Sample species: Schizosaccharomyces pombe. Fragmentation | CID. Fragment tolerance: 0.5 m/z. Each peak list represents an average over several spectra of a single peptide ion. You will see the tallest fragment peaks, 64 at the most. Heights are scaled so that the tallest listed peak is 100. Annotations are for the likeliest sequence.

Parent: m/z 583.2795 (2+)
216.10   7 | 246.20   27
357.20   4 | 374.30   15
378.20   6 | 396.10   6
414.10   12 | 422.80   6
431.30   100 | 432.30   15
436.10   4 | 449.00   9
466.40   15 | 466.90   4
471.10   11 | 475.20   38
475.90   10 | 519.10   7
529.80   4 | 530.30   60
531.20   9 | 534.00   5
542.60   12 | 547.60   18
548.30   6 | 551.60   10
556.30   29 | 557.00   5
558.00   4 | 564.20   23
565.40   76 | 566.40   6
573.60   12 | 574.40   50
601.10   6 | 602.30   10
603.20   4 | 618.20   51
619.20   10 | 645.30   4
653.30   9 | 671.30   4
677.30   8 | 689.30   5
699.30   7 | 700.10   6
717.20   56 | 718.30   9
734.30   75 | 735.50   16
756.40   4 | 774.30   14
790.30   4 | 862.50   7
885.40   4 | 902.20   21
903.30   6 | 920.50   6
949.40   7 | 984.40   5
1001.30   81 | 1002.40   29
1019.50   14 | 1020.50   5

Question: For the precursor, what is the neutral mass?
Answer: M = (m/z − 1.00728) × 2 = 1164.544 Da.

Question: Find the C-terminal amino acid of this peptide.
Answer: Lysine (K)

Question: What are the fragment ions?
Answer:
ion	m/z
y2	246.20
y3	374.30
y4	431.30
y5	530.30
y7	734.30
y8	862.50
y9(2+)	475.20
b9	920.50
b10	1019.50
y3-17	357.20
y9-18(2+)	466.40
b6-18	618.20
b8-18	774.30
prec-18(2+)	574.40
y5 isotope	531.20
b10 isotope	1020.50

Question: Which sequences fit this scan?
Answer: ESSQGM[+15.9949]VGQVK (near certain, 99%)

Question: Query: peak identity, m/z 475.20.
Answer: Ion y9(2+) is the peak at m/z 475.20: the last 9 residues (SQGMVGQVK), charge 2+.